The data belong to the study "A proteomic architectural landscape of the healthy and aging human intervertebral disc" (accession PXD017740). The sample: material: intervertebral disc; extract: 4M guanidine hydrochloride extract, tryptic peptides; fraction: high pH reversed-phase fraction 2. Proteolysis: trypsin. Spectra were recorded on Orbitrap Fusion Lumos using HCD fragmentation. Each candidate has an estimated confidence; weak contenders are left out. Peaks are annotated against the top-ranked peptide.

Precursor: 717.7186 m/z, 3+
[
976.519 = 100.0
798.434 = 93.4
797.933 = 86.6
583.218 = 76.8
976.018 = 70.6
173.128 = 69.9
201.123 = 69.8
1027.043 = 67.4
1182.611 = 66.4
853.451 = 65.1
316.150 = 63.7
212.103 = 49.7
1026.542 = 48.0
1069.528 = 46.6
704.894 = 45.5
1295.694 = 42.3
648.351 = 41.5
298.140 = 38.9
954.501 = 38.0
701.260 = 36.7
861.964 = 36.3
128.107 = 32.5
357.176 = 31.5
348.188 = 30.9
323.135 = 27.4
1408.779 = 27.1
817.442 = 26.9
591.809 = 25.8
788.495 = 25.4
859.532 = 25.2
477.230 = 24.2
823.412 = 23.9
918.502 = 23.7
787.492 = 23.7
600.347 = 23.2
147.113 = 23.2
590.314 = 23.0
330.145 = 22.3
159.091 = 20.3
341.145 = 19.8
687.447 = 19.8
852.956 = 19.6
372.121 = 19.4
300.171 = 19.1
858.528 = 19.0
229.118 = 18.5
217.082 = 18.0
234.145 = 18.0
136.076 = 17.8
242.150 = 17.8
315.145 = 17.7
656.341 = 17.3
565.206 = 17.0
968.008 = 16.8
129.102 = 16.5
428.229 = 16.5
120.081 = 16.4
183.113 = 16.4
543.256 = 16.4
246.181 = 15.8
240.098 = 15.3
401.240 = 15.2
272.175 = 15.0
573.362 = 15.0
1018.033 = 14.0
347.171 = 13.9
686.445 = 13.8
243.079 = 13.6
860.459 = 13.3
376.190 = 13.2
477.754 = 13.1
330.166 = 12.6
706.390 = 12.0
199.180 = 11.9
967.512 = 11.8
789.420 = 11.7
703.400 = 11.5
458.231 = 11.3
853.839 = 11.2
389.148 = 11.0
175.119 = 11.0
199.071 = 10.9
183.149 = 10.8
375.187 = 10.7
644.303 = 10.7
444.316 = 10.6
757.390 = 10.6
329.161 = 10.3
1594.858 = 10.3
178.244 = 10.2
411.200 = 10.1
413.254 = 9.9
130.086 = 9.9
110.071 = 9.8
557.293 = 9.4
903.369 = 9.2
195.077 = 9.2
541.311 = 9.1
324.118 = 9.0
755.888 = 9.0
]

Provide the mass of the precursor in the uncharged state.
With 1.00728 as the proton mass, (m/z − 1.00728) × 3 = 2150.134 Da.

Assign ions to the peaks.
110.071 (imm. H), 129.102 (y1-H2O), 130.086 (y1-NH3), 147.113 (y1), 159.091 (imm. W), 173.128 (a2), 183.113 (b2-H2O), 199.071 (internal-TD-H2O), 201.123 (b2), 217.082 (internal-TD), 229.118 (internal-DL), 234.145 (y2), 242.150 (internal-LQ), 272.175 (internal-WL-CO), 298.140 (b3-H2O), 300.171 (internal-WL), 315.145 (internal-QW), 316.150 (b3), 330.166 (internal-TDL), 348.188 (y3), 357.176 (internal-DLQ), 413.254 (internal-WLI), 428.229 (internal-LQW), 477.230 (y4), 477.754 (y8++), 541.311 (internal-LQWL), 543.256 (internal-DLQW), 557.293 (b5), 590.314 (y5), 591.809 (y10++), 648.351 (y11++), 703.400 (y6), 704.894 (y12++), 789.420 (y13-NH3++), 797.933 (y13++), 798.434 (y13++ 13C), 817.442 (y7), 852.956 (y14-H2O++), 853.451 (y14-NH3++), 861.964 (y14++), 918.502 (y15++), 954.501 (y8), 967.512 (y16-NH3++), 968.008 (y16-NH3++ 13C), 976.018 (y16++), 976.519 (y16++ 13C), 1018.033 (y17-NH3++), 1026.542 (y17++), 1027.043 (y17++ 13C), 1069.528 (y9), 1182.611 (y10), 1295.694 (y11), 1408.779 (y12), 1594.858 (y13)

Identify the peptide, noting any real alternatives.
VTDLQWLILDHNLLENSK (confident, 99%)

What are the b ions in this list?
b2, b3 and b5.

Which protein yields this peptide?
Lumican (LUM, P51884), residues 89 to 106.

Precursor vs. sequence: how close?
theoretical_mz=717.7197; error=-1.5 ppm.

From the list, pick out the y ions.
y1, y2, y3, y4, y5, y6, y7, y8, y9, y10, y11, y12, y13, y14, y15, y16 and y17.